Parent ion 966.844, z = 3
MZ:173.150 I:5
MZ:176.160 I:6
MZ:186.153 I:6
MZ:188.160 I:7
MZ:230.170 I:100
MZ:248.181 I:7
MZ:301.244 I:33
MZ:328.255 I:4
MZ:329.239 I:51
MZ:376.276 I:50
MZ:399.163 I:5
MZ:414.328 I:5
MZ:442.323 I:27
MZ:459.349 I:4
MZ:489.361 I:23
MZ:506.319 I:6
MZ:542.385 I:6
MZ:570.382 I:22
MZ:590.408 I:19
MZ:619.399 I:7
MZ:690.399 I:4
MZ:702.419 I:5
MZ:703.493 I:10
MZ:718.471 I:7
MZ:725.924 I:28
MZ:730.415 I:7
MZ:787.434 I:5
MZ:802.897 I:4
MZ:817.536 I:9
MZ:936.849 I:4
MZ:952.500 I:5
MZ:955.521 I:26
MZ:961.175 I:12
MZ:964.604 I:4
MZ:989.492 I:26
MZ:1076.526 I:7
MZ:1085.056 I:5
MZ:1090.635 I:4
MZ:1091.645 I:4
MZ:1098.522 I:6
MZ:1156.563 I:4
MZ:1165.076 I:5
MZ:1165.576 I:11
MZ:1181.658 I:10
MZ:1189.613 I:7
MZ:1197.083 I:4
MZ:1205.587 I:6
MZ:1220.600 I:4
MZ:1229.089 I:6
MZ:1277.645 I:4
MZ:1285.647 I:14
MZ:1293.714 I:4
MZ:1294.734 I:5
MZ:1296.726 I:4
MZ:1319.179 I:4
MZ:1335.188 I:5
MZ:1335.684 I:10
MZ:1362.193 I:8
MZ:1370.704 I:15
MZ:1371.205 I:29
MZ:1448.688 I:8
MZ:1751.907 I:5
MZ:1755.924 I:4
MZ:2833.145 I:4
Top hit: [+229.1629]-VLQC[+57.0215]GSDSLSGDRLGC[+57.0215]FNLTIK[+229.1629]
Match confidence: 0.99
Other contenders: none found
PTMs: a TMT 6/10/11-plex tag on the N-terminus, carbamidomethylation on C4, carbamidomethylation on C16 and a TMT 6/10/11-plex tag on K22 | Chemical formula: C118[13C]8H210N32[15N]2O39S2 | Monoisotopic mass: 2897.5145 Da | Intensity explained: 75% | Source protein: Histone deacetylase 1 (HDAC1, Q13547) | Species: Homo sapiens | Neutral mass: 2897.510 Da
What each peak is: intact tag = 230.17, a1 = 301.24, b1 = 329.24, y1 = 376.28, a2 = 414.33, b2 = 442.32, y2 = 489.36, a3 = 542.39, b3 = 570.38, y3 = 590.41, a4 = 702.42, y4 = 703.49, y10++ = 725.92, b4 = 730.42, b5 = 787.43, b13++ = 802.90, y5 = 817.54, y15++ = 955.52, precursor-NH3+++ = 961.18, y6 = 964.60, b7 = 989.49, b8 = 1076.53, y18++ = 1085.06, b18++ = 1098.52, y19-NH3++ = 1156.56, y19++ = 1165.08, y19++ isotope = 1165.58, y8 = 1181.66, b9 = 1189.61, b20-NH3++ = 1197.08, b20++ = 1205.59, y20-NH3++ = 1220.60, y21++ = 1285.65, y9 = 1294.73, b12 = 1448.69

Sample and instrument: The sample was obtained from Homo sapiens. Conditions of this sample: material: lung tissue; clinical group: never-smoker lung adenocarcinoma without EGFR or ALK alteration; extract: tryptic peptides, high-pH reversed-phase fraction, global proteome; fraction: 15. Proteins were proteolysed with trypsin. MS2 spectra: HCD, acquired on Q Exactive.